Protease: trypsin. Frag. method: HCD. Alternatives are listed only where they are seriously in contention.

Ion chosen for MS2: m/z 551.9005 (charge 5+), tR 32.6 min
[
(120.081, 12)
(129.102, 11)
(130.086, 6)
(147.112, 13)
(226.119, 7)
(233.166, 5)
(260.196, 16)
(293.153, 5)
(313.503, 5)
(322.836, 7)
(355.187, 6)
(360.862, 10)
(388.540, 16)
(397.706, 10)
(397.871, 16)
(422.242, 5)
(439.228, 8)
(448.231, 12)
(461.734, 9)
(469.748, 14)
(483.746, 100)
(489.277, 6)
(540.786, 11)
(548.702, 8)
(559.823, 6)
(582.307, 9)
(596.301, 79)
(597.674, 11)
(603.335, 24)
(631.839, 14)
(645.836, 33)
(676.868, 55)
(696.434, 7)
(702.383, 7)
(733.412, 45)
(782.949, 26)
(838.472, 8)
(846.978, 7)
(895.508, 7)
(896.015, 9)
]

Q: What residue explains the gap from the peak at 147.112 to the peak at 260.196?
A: The residue mass of leucine or isoleucine (L/I) is 113.084, which matches the gap of 113.084.

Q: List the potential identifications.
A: EGRRASHTAPQVLFSHREPPLELK
Confidence: 99%

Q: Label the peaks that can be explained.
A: 147.112 [y1] | 260.196 [y2] | 696.434 [y6] | 559.823 [y9++] | 603.335 [y10++] | 676.868 [y11++] | 733.412 [y12++] | 489.277 [y12+++] | 782.949 [y13++] | 846.978 [y14++] | 895.508 [y15++] | 397.706 [b7++] | 448.231 [b8++] | 483.746 [b9++] | 322.836 [b9+++] | 355.187 [b10+++] | 596.301 [b11++] | 397.871 [b11+++] | 645.836 [b12++] | 702.383 [b13++] | 129.102 [y1-H2O] | 130.086 [y1-NH3] | 838.472 [y14-NH3++] | 439.228 [b8-H2O++] | 226.119 [internal PQ] | 120.081 [Imm-F] | 896.015 [y15++ M+1]

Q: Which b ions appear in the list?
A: b7, b8, b9, b10, b11, b12 and b13.

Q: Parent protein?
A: Actin-related protein 2/3 complex subunit 2 (ARPC2, O15144), residues 187 to 210.

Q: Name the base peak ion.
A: m/z 483.746 is due to b9++, that is, the first 9 residues (EGRRASHTA), charge 2+.

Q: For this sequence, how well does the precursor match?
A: Calc. m/z 551.9008, error -0.6 ppm.